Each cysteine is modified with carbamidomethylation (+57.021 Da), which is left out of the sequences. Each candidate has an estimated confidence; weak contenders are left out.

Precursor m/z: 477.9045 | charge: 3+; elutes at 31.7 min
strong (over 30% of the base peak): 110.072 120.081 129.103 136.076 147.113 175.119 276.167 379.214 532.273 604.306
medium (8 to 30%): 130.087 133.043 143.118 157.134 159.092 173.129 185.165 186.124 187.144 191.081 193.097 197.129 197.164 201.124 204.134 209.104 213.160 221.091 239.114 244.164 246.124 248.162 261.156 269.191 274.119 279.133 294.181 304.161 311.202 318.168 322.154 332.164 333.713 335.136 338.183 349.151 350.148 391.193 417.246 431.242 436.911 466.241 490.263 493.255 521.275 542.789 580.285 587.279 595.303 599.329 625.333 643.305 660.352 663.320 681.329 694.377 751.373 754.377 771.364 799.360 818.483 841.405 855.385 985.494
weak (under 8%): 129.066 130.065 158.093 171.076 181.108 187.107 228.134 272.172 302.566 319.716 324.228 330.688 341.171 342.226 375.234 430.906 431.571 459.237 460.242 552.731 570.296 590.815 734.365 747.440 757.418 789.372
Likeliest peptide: THVQNTFNVDTR
P(correct): 99%
Theoretical neutral mass: 1430.6902 Da
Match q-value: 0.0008
Protein's organism: Tenebrio molitor
Fragment matches: 110.072 -> imm. H, 120.081 -> imm. F, 158.093 -> y1-NH3, 175.119 -> y1, 239.114 -> b2, 276.167 -> y2, 332.164 -> b6-H2O^2+, 338.183 -> b3, 341.171 -> b6^2+, 391.193 -> y3, 466.241 -> b4, 490.263 -> y4, 580.285 -> b5, 587.279 -> y5-NH3, 604.306 -> y5, 663.320 -> b6-H2O, 681.329 -> b6, 751.373 -> y6

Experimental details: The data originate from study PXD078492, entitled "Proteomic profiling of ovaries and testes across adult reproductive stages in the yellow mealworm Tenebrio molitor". The sample comes from Tenebrio molitor. The sample: material: ovary; time: 1 days post-eclosion. The enzyme used for digestion was trypsin. Fragmentation by HCD; spectra measured on Q Exactive HF.